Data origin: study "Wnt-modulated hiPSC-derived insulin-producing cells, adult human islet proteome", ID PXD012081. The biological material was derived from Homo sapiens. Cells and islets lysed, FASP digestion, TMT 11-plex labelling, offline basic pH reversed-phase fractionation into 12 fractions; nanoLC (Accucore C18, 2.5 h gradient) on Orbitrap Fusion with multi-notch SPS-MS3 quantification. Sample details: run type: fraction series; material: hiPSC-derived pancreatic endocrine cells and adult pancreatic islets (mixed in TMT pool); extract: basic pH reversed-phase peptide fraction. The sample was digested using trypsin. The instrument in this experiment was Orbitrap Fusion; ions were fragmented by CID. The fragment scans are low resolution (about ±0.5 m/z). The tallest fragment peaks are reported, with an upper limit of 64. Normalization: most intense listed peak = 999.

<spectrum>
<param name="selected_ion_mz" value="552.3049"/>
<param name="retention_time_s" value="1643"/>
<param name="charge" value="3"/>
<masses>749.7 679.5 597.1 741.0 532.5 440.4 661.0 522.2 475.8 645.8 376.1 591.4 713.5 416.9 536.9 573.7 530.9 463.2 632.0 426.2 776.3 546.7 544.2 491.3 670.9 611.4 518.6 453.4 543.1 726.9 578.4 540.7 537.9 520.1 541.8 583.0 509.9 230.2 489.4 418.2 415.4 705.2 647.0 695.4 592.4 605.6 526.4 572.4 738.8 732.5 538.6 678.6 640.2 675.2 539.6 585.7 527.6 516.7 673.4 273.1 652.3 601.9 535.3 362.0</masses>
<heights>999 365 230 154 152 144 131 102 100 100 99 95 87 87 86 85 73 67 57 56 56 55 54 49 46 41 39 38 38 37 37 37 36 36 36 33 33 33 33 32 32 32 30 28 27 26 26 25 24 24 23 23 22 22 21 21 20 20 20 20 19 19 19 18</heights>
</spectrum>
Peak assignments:
376.1,b2^2+
440.4,b3^2+
463.2,y3
475.8,b4^2+
532.5,b5^2+
597.1,b6^2+
661.0,b7^2+
741.0,b8^2+
776.3,y6
Sequence: [+229.1629]-YK[+229.1629]EALEQC[+57.0215]R [99%]
Modifications: a TMT 6/10/11-plex tag on the N-terminus, a TMT 6/10/11-plex tag on K2 and carbamidomethylation on C8; Elemental formula: C66[13C]8H121N17[15N]2O21S; Matched intensity: 24%; Protein: Antigen peptide transporter 2 (TAP2, Q03519); Location: 355-363; Species: Homo sapiens